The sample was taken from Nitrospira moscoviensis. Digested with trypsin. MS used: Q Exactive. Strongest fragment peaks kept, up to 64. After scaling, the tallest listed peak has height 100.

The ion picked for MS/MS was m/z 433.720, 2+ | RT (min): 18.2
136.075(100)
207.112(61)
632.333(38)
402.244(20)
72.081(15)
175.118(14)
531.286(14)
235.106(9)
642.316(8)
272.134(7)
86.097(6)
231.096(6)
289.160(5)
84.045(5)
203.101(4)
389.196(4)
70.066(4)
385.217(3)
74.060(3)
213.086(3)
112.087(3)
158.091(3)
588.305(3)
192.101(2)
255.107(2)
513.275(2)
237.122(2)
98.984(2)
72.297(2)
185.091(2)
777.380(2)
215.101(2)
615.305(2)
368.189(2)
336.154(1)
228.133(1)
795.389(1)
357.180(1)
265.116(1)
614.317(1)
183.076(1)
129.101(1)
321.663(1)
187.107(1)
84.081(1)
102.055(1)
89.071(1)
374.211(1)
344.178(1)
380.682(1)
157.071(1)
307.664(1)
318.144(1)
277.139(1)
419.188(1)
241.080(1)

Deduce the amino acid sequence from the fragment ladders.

The precursor at m/z 433.720 with charge 2+ has a neutral mass of 865.425 Da.

y-ion ladder, read starting at the C-terminus, from H2O plus a proton (19.018):
y1 175.118: +156.100 = R
y2 289.160: +114.042 = N
y3 402.244: +113.084 = L/I
y4 531.286: +129.042 = E
y5 632.333: +101.047 = T
y6 795.389: +163.056 = Y
Delta (MH+ - last y): 71.04 = A

Starting from a proton (1.007), the b series reads from the N-terminus:
b2 235.106: +234.099 = a gap that may be A + Y, or F + S, or H + P (this step gives no order)
b3 336.154: +101.048 = T

The peptide assignment is AYTELNR, for which the calculated mass is 865.429 Da. Note that the steps do not separate L from I.

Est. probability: 99%
Annotated peaks:
136.075 → Y immonium
207.112 → a2
632.333 → y5
402.244 → y3
175.118 → y1
531.286 → y4
235.106 → b2
272.134 → y2-NH3
86.097 → L/I immonium
231.096 → internal TE
289.160 → y2
84.045 → E-H2O immonium
203.101 → internal TE-CO
389.196 → y6-H2O++
385.217 → y3-NH3
74.060 → T immonium
213.086 → internal TE-H2O
112.087 → R-NH3 immonium
158.091 → y1-NH3
513.275 → y4-H2O
237.122 → internal YT-CO
777.380 → y6-H2O
615.305 → y5-NH3
336.154 → b3
228.133 → internal LN
795.389 → y6
265.116 → internal YT
614.317 → y5-H2O
102.055 → E immonium
344.178 → internal TEL
307.664 → y5-H2O++
318.144 → b3-H2O